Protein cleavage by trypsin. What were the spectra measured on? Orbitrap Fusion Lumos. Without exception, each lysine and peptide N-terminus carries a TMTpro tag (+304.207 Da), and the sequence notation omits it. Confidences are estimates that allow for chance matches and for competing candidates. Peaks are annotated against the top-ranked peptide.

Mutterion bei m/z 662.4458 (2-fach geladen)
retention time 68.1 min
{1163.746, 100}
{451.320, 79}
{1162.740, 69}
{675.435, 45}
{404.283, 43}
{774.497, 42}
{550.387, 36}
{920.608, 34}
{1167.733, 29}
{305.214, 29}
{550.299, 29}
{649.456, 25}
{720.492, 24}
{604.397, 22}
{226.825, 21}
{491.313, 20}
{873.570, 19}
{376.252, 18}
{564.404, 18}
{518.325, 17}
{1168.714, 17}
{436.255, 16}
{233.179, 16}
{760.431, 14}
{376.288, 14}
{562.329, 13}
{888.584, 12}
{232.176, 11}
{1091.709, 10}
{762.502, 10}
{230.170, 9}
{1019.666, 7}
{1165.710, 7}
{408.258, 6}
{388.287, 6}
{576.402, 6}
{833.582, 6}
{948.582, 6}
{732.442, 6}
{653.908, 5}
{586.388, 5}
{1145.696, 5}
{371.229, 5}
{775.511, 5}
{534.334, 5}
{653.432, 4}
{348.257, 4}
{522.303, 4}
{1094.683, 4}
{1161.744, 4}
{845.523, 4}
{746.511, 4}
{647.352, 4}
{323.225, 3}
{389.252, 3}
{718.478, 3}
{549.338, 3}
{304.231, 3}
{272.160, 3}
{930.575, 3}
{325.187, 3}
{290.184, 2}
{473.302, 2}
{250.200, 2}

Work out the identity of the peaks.
451.320 [y1 +K], 550.387 [y2 +V], 649.456 [y3 +V], 720.492 [y4 +A], 833.582 [y5 +L], 920.608 [y6 +S], 404.283 [b1 +V], 491.313 [b2 +S], 604.397 [b3 +L], 675.435 [b4 +A], 774.497 [b5 +V], 873.570 [b6 +V], 473.302 [b2-H2O], 586.388 [b3-H2O], 376.288 [a1], 576.402 [a3], 746.511 [a5], 272.160 [internal SLA], 371.229 [internal SLAV], 305.214 [tag ion]

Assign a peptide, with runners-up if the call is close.
VSLAVVK
Confidence in the match: 0.99

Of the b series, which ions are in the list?
b1, b2, b3, b4, b5 and b6.